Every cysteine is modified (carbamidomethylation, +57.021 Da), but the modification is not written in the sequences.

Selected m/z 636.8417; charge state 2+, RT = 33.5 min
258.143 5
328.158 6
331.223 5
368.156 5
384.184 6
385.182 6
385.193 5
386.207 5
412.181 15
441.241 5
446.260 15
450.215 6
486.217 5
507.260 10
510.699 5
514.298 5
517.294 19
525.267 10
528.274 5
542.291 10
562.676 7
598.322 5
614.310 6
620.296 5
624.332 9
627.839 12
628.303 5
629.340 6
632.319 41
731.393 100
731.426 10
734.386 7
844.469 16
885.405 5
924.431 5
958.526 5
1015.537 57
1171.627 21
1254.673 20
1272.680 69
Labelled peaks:
mz,ion
446.260,y4+
517.294,y5+ +A
632.319,y6+ +D
731.393,y7+ +V
844.469,y8+ +L
958.526,y9+ +N
1015.537,y10+ +G
1171.627,y12+ +GV
258.143,b3+ +TGV
542.291,b6+ +GNL
614.310,y6-H2O+
412.181,b5-NH3+
525.267,b6-NH3+
624.332,b7-NH3+
924.431,b10-H2O+
514.298,a6+
627.839,precursor-H2O++
1272.680,precursor+
328.158,int. GVGN
Peptide matches:
- TGVGNLVDADLAK, probability 99%
Modified residues: none | Elemental formula: C54H93N15O20 | Calculated mass: 1271.6721 Da | Matched intensity: 75% | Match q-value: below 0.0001 | Peptide ends: one end was not made by the enzyme | Order not shown by the fragments: G2-V3, D10-K13

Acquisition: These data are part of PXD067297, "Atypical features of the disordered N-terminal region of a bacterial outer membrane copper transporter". The sample was taken from Caulobacter vibrioides NA1000. Enzyme used for proteolysis: trypsin. Acquisition was done on timsTOF Pro.